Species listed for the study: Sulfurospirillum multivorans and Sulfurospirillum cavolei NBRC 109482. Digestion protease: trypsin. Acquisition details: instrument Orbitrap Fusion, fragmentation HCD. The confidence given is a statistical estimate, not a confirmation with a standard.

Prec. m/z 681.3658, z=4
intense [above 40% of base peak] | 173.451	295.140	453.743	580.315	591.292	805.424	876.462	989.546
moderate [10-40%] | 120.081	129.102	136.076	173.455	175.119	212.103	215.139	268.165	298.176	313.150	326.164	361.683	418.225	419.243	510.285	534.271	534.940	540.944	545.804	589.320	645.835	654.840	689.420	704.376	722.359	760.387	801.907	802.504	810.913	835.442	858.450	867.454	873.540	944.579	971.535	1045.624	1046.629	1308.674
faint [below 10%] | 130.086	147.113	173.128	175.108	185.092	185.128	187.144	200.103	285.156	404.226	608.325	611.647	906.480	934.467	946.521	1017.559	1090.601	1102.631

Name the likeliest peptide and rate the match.
ERIDHAIALASMPNTILATLGDMIR
Estimated probability: 0.99
Runners-up: -

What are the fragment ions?
175.119 [y1], 185.128 [int AI], 187.144 [int TI-CO], 212.103 [int PN], 215.139 [int TI], 295.140 [int PNT-H2O], 313.150 [int PNT], 326.164 [b5++], 361.683 [b6++], 418.225 [b7++], 419.243 [y3], 453.743 [b8++], 510.285 [b9++], 534.271 [y4], 540.944 [b15+++], 545.804 [b10++], 580.315 [b11-H2O++], 589.320 [b11++], 591.292 [y5], 645.835 [b12-H2O++], 654.840 [b12++], 704.376 [y6], 722.359 [b6], 760.387 [b14++], 801.907 [b15-H2O++], 805.424 [y7], 810.913 [b15++], 835.442 [b7], 858.450 [y8-H2O], 867.454 [b16++], 876.462 [y8], 906.480 [b8], 971.535 [y9-H2O], 989.546 [y9], 1090.601 [b10], 1102.631 [y10], 1308.674 [b12]
Probably co-isolated: TTLTAAISAVLATK (2+, m/z 680.91): 147.113 [y1], 689.420 [y7], 802.504 [y8], 873.540 [y9], 944.579 [y10], 1045.624 [y11]